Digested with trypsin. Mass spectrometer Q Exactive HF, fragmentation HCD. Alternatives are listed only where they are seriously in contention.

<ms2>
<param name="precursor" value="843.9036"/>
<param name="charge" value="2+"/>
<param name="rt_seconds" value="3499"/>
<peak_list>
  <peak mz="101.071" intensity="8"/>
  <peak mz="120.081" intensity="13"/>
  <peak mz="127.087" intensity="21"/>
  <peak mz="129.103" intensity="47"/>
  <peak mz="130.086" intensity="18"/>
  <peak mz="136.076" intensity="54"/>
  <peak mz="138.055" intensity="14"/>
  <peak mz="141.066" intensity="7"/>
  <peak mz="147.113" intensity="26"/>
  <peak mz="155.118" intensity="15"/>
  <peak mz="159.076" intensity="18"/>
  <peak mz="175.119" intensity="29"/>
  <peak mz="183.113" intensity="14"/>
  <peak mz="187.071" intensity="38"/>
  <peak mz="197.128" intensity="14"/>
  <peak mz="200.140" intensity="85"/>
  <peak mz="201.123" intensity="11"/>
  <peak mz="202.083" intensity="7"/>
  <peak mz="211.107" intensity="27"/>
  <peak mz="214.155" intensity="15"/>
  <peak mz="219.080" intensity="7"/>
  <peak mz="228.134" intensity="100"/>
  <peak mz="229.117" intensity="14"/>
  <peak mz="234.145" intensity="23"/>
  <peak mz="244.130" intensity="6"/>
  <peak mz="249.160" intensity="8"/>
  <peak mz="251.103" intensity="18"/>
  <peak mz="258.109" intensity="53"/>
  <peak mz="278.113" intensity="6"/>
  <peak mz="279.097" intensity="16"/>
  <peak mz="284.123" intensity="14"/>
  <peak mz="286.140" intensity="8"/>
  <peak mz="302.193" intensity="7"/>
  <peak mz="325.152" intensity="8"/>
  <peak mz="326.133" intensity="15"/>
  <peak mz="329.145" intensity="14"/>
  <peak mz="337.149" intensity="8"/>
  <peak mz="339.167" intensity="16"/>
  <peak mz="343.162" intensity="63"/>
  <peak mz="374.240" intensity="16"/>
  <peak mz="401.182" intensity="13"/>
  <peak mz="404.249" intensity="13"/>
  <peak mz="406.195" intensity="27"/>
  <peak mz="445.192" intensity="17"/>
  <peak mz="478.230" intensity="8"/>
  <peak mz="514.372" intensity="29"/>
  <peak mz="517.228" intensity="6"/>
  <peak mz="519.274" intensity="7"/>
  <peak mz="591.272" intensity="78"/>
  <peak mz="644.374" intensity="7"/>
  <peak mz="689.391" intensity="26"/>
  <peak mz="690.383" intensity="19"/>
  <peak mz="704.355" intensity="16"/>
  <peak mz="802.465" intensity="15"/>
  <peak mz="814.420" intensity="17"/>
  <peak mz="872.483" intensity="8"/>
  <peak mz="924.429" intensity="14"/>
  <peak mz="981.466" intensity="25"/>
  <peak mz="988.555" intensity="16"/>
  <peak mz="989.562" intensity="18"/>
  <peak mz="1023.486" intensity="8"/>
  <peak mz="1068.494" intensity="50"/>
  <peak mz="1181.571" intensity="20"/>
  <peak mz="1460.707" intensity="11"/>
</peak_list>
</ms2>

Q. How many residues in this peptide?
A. 16 residues long.

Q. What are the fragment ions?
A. 101.071 is imm(Q); 129.103 is y1-H2O; 130.086 is y1-NH3; 136.076 is imm(Y); 147.113 is y1; 183.113 is internal LS-H2O; 200.140 is a2; 201.123 is internal LS; 202.083 is internal SGG; 211.107 is b2-NH3; 228.134 is b2; 229.117 is internal LD; 234.145 is y2; 251.103 is internal DY-CO; 278.113 is internal GGY; 279.097 is internal DY; 325.152 is b3-H2O; 326.133 is b3-NH3; 343.162 is b3; 406.195 is y4; 517.228 is y5-NH3; 591.272 is y6; 704.355 is y7; 924.429 is y9; 981.466 is y10; 1068.494 is y11; 1181.571 is y12

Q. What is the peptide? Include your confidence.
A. NLDYLSGGYIGQGDSK
Estimated probability: 0.99
Alternatives: none

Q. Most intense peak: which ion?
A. The peak at m/z 228.134 belongs to b2, i.e. the first 2 residues (NL), charge 1+.

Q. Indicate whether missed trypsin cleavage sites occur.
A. Count: 0.

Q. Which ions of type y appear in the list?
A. y1, y2, y4, y6, y7, y9, y10, y11 and y12.

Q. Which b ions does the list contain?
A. b2 and b3.